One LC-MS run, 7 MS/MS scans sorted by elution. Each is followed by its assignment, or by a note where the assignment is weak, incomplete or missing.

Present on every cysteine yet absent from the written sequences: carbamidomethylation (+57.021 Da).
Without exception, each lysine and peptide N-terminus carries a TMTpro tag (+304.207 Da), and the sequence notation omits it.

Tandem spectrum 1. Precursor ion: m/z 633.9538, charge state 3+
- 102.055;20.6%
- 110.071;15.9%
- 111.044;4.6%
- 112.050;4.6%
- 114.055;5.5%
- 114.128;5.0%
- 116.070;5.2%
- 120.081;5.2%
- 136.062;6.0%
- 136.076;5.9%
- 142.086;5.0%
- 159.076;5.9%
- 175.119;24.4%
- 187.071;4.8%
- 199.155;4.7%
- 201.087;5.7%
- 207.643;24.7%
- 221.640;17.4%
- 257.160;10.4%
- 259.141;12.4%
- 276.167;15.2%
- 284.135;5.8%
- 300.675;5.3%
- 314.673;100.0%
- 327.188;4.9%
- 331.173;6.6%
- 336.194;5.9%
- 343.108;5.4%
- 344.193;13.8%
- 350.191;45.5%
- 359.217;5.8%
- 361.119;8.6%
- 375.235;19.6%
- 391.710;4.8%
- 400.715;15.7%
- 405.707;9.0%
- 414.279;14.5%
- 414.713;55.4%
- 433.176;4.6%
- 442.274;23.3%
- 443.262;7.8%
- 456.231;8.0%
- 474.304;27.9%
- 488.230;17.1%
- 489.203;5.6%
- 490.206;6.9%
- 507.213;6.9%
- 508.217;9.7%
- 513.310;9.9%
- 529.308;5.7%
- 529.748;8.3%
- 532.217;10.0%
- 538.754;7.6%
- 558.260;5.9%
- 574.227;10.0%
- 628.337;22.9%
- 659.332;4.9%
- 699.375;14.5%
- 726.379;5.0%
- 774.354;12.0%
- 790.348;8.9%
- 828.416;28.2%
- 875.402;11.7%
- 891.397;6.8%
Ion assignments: imm E at 102.055, imm H at 110.071, y1 at 175.119, b3^2 at 300.675, b4-H2O^2 at 327.188, b4^2 at 336.194, b5-H2O^2 at 391.710, b5^2 at 400.715
Best hit: GHTAESSVSS[Phospho]SSSHR
Estimated confidence: 15%
Other contenders: GHTAES[Phospho]SVSSSSSHR (15%); GHTAESSVS[Phospho]SSSSHR (15%); GHTAESSVSSSS[Phospho]SHR (10%)
The fragments leave the site open.

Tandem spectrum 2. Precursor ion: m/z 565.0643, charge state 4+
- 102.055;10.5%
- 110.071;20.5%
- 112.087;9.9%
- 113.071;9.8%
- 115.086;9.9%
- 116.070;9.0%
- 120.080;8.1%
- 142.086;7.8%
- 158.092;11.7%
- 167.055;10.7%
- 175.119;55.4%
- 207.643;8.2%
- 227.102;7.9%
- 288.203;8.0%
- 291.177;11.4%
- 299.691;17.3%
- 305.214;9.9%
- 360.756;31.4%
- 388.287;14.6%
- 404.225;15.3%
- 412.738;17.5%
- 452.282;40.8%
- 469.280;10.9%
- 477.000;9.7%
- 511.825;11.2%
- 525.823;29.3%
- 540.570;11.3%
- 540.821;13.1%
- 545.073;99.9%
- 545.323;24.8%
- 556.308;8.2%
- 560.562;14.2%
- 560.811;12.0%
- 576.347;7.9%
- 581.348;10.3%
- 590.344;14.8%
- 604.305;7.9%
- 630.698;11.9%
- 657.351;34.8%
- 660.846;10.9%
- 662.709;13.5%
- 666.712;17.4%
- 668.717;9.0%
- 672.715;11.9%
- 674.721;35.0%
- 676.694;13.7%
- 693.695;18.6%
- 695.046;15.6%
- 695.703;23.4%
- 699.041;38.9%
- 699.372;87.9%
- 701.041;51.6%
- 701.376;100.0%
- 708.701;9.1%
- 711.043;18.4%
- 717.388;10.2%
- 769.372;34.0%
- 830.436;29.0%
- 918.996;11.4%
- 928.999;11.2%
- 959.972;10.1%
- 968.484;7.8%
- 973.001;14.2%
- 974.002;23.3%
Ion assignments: imm E at 102.055, imm H at 110.071, imm R-NH3 at 112.087, y1-NH3 at 158.092, y1 at 175.119, y2 at 288.203, b2-NH3^2 at 291.177, b2^2 at 299.691, tag ion at 305.214, y3^2 at 360.756, b4-NH3^2 at 404.225, b4^2 at 412.738, b5^2 at 469.280, b6^2 at 525.823, prec-H3PO4^4 at 540.570, prec-H3PO4^4 13C at 540.821, prec-H2O^4 at 560.562, prec-NH3^4 at 560.811, b2-NH3 at 581.348, b7^2 at 590.344, y6^2 at 604.305, b10^3 at 657.351, y7^2 at 660.846, b11^3 at 695.046, y8^2 at 717.388, b9^2 at 769.372, y10^2 at 830.436
Best hit: HRPELIEY[Phospho]DKLR
Estimated confidence: 99%
Other contenders: none close

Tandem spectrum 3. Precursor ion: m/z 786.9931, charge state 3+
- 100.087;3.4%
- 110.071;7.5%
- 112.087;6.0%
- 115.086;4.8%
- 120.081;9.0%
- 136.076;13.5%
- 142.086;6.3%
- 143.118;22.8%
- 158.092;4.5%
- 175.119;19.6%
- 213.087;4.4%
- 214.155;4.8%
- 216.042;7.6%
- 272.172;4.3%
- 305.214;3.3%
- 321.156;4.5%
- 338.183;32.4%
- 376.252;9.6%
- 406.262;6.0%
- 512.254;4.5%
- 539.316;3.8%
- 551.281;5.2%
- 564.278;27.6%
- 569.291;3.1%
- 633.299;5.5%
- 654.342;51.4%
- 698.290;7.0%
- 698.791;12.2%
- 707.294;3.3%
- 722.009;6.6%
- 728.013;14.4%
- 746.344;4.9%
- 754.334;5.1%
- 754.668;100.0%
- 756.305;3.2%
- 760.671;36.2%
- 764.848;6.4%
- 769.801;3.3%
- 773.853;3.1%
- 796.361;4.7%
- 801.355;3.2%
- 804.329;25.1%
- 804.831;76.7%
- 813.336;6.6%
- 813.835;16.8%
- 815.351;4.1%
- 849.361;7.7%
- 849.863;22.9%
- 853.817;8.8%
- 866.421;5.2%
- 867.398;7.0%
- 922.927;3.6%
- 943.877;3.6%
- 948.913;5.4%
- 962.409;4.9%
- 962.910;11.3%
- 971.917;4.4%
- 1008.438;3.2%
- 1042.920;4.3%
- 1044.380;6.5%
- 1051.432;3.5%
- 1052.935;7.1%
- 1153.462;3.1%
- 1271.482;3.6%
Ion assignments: imm R-NH3 at 112.087, imm Y at 136.076, y1-NH3 at 158.092, y1 at 175.119, imm Y(ph) at 216.042, tag ion at 305.214, y2-NH3 at 321.156, y2 at 338.183, b1 at 376.252, y8-H3PO4^2 at 512.254, b2 at 539.316, y4 at 564.278, y5-H3PO4 at 633.299, b3 at 654.342, y10-H3PO4^2 at 698.290, prec-H3PO4^3 at 754.334, y6-H3PO4 at 796.361, y12-H3PO4^2 at 804.329, b11-H3PO4^2 at 849.361, b5 at 866.421, y7-H3PO4 at 867.398, b13-H3PO4^2 at 962.409
Best hit: AYDPDY[Phospho]ERAYS[Phospho]PEYR
Estimated confidence: 99%
Other contenders: none close

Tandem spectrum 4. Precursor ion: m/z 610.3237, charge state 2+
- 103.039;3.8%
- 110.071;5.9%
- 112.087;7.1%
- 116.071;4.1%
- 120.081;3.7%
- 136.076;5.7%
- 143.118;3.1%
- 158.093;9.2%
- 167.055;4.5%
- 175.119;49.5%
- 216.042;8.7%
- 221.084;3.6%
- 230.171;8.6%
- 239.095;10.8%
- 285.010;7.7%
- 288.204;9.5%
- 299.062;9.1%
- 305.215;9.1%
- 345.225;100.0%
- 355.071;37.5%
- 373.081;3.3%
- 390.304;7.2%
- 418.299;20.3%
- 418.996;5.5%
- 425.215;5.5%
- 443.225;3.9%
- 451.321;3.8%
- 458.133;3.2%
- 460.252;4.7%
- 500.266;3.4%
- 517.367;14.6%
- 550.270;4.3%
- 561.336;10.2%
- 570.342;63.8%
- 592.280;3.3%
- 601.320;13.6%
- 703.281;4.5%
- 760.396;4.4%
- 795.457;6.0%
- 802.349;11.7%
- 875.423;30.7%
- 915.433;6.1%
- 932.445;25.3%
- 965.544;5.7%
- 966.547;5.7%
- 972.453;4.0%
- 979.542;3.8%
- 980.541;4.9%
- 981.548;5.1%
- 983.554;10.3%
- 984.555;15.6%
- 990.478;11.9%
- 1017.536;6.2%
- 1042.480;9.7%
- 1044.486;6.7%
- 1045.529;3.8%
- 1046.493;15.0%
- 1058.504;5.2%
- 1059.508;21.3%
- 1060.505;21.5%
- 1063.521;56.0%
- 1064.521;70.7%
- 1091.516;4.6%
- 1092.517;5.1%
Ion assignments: imm R-NH3 at 112.087, imm Y at 136.076, y1-NH3 at 158.093, y1 at 175.119, imm Y(ph) at 216.042, y2 at 288.204, tag ion at 305.215, y3 at 345.225, a1 at 390.304, b1 at 418.299, y4-NH3 at 443.225, int VY[Phospho]D at 458.133, y4 at 460.252, b2 at 517.367, prec-H3PO4^2 at 561.336, prec-H2O^2 at 601.320, y5 at 703.281, b3 at 760.396, y6 at 802.349, b4 at 875.423, b5 at 932.445, a6 at 1017.536, b6 at 1045.529
Best hit: LVY[Phospho]DGIR
Estimated confidence: 99%
Other contenders: none close

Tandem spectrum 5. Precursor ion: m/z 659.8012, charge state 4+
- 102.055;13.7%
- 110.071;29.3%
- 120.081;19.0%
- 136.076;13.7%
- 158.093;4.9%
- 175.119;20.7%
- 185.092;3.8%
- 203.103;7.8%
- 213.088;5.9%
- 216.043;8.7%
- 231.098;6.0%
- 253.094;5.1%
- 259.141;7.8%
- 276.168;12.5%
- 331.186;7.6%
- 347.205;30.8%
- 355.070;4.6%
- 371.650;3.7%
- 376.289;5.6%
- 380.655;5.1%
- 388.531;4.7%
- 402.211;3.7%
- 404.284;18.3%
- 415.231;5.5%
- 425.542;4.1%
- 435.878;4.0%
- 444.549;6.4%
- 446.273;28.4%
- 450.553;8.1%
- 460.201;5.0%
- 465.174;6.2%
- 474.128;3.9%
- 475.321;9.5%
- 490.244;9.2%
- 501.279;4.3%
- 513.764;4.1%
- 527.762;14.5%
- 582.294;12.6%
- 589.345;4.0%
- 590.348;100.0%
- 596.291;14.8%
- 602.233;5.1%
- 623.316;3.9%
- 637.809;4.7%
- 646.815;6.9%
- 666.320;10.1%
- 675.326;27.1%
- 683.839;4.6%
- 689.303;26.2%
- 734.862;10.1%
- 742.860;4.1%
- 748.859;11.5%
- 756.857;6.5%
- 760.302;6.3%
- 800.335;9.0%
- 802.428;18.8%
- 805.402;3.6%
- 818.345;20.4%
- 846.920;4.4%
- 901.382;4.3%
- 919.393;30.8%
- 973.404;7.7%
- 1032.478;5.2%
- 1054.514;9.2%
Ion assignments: imm E at 102.055, imm H at 110.071, imm F at 120.081, imm Y at 136.076, y1-NH3 at 158.093, y1 at 175.119, imm Y(ph) at 216.043, y2-NH3 at 259.141, y2 at 276.168, y3 at 347.205, y4 at 446.273, y7^2 at 460.201, int TEY[Phospho] at 474.128, y5 at 689.303, y6-H2O at 800.335, y6 at 818.345, y7-H2O at 901.382, y7 at 919.393, y8 at 1032.478
Best hit: IADPEHDHT[Phospho]GFLTEY[Phospho]VATR
Estimated confidence: 90%
Other contenders: none close

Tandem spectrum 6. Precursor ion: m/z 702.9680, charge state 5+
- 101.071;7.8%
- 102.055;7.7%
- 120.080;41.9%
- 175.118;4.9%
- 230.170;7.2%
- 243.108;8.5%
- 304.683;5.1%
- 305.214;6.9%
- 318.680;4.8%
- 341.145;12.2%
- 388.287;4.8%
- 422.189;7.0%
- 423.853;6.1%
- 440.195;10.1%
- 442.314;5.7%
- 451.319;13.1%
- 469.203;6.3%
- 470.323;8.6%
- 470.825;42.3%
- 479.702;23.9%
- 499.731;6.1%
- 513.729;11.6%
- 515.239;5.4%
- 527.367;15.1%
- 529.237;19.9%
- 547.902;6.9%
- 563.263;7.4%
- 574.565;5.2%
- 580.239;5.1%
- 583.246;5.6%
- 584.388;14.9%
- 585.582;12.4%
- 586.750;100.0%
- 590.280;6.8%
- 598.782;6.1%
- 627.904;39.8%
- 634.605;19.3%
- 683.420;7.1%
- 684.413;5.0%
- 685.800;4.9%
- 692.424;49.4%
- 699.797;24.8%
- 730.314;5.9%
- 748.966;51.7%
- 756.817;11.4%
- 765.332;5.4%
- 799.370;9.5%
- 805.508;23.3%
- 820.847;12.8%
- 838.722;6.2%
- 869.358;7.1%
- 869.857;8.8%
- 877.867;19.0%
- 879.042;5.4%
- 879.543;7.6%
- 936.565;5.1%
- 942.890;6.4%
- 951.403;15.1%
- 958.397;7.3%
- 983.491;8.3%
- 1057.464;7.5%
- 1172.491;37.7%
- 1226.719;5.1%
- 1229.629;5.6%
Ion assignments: imm Q at 101.071, imm E at 102.055, imm F at 120.080, int NQ at 243.108, tag ion at 305.214, int PEN at 341.145, b4^2 at 422.189, y2^2 at 442.314, y1 at 451.319, int PENQ at 469.203, y3^2 at 470.825, b5^2 at 479.702, y4^2 at 527.367, b6^2 at 529.237, int PENQN at 583.246, y5^2 at 584.388, b7^2 at 586.750, y6^2 at 627.904, y7-H2O^2 at 683.420, y7^2 at 692.424, b9^2 at 699.797, int PENQNF at 730.314, y8^2 at 748.966, b10^2 at 756.817, y9^2 at 805.508, b11^2 at 820.847, b12-NH3^2 at 869.358, b12-NH3^2 13C at 869.857, b12^2 at 877.867, y10^2 at 879.042, y10^2 13C at 879.543, b13-NH3^2 at 942.890, b13^2 at 951.403, b5 at 958.397, b6 at 1057.464, b7 at 1172.491
Best hit: SHY[Phospho]ADVDPENQNFLLESNLGKK
Estimated confidence: 99%
Other contenders: none close

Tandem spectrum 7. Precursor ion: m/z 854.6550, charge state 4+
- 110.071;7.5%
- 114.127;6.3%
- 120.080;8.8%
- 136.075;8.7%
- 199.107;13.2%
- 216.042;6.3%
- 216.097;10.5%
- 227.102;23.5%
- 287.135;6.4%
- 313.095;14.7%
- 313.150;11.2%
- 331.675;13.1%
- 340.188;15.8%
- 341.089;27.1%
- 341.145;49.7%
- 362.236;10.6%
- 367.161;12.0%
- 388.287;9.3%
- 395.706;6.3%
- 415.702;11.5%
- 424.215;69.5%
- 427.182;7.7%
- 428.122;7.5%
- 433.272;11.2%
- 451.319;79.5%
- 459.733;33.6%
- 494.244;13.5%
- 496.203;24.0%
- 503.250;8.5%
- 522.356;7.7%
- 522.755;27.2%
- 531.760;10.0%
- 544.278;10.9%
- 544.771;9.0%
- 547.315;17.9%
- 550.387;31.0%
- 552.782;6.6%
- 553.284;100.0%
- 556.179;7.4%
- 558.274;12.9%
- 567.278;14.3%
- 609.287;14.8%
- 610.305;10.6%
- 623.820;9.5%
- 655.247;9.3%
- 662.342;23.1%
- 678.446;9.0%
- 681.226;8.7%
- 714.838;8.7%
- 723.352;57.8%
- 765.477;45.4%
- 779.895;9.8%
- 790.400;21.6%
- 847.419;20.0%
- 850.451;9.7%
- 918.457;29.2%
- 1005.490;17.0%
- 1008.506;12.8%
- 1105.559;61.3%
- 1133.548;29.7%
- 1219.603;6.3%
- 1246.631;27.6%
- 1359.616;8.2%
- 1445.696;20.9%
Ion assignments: imm Y at 136.075, int PE-CO at 199.107, imm Y(ph) at 216.042, int SQ at 216.097, int PE at 227.102, int ASGA at 287.135, int PY[Phospho]-CO at 313.095, int ELP at 340.188, int PY[Phospho] at 341.089, int PEN at 341.145, b1 at 362.236, int PY[Phospho]S at 428.122, b2 at 433.272, y1 at 451.319, y6-H2O^2 at 544.278, y6-NH3^2 at 544.771, b3 at 547.315, y2 at 550.387, y6^2 at 553.284, int PY[Phospho]SQ at 556.179, y7^2 at 610.305, int PY[Phospho]SQV at 655.247, b4 at 662.342, y3 at 678.446, int PENPY[Phospho] at 681.226, y9-NH3^2 at 714.838, y9^2 at 723.352, y4 at 765.477, y10^2 at 779.895, b5 at 790.400, b6 at 847.419, b7 at 918.457, b8 at 1005.490, y5 at 1008.506, y6 at 1105.559, b10 at 1133.548, y7 at 1219.603, b11 at 1246.631, y9 at 1445.696
Best hit: GANDQGASGALSS[Phospho]DLELPENPY[Phospho]SQVK
Estimated confidence: 65%
Other contenders: GANDQGASGALS[Phospho]SDLELPENPY[Phospho]SQVK (30%)
The fragments leave the site open.

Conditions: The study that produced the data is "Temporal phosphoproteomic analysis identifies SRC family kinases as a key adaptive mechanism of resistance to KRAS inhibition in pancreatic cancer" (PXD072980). The material is from Homo sapiens. Conditions of this sample: material: pancreatic cancer cells. Protein cleavage by trypsin. Note that the data were acquired on Orbitrap Exploris 480 with HCD fragmentation.